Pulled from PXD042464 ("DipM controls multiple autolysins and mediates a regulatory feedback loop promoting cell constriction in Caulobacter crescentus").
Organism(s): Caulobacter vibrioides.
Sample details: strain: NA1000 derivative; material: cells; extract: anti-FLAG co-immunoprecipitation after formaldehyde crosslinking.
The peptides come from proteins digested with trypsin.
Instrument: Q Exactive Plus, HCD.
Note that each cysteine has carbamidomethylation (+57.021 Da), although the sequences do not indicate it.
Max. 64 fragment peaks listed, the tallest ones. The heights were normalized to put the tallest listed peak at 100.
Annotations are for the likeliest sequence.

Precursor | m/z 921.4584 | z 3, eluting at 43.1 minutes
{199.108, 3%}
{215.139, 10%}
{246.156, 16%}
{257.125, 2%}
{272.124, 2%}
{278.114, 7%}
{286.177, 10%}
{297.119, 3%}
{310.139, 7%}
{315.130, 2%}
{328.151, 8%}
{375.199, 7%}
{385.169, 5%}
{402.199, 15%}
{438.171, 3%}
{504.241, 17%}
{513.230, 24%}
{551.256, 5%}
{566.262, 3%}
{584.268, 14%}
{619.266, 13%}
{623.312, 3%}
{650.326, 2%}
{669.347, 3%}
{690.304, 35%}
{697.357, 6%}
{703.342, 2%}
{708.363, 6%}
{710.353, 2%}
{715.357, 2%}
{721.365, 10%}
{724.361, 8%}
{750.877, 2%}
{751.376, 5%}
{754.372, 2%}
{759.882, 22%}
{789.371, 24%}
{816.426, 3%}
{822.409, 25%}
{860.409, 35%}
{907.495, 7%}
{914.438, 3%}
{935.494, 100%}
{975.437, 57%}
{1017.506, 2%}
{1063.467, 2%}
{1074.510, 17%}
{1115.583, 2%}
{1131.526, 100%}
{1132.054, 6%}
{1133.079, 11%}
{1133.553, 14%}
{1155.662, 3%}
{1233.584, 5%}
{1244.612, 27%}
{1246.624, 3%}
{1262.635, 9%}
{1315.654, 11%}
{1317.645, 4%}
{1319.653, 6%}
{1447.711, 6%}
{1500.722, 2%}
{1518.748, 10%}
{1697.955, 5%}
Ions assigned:
mz,ion
246.156,y(2) +AR
375.199,y(3) +E
504.241,y(4) +E
619.266,y(5) +D
310.139,y(5) 2+
690.304,y(6) +A
789.371,y(7) +V
860.409,y(8) +A
975.437,y(9) +D
1074.510,y(10) +V
1131.526,y(11) +G
566.262,y(11) 2+
1244.612,y(12) +L
1315.654,y(13) +A
1500.722,y(15) +GQ
750.877,y(15) 2+
914.438,y(18) 2+ +PTE
215.139,b(2) +TL
286.177,b(3) +A
708.363,b(7)
822.409,b(8) +N
935.494,b(9) +I
1262.635,b(12) +PTE
1319.653,b(13) +G
1447.711,b(14) +Q
724.361,b(14) 2+
1518.748,b(15) +A
759.882,b(15) 2+
816.426,b(16) 2+ +L
1115.583,b(11)-H2O
623.312,b(12)-NH3 2+
715.357,b(14)-H2O 2+
751.376,b(15)-NH3 2+
907.495,a(9)
199.108,internal-PT
257.125,internal-GQA
272.124,internal-GVD
297.119,internal-EGQ-H2O
315.130,internal-EGQ
328.151,internal-PTE
385.169,internal-PTEG
438.171,internal-ADHN
513.230,internal-PTEGQ
584.268,internal-PTEGQA
Best hit: TLAVADHNIPTEGQALGVDAVADEEAR (prob. 0.99)
Modifications: none | Chemical formula: C116H188N34O44 | Error: +0.5 ppm | Explained intensity: 86% | Backbone bonds with an ion: 19 of 26 | Source protein: 3-isopropylmalate dehydratase large subunit (leuC, B8GY66) | Location: 57-83 | Protein's organism: Caulobacter vibrioides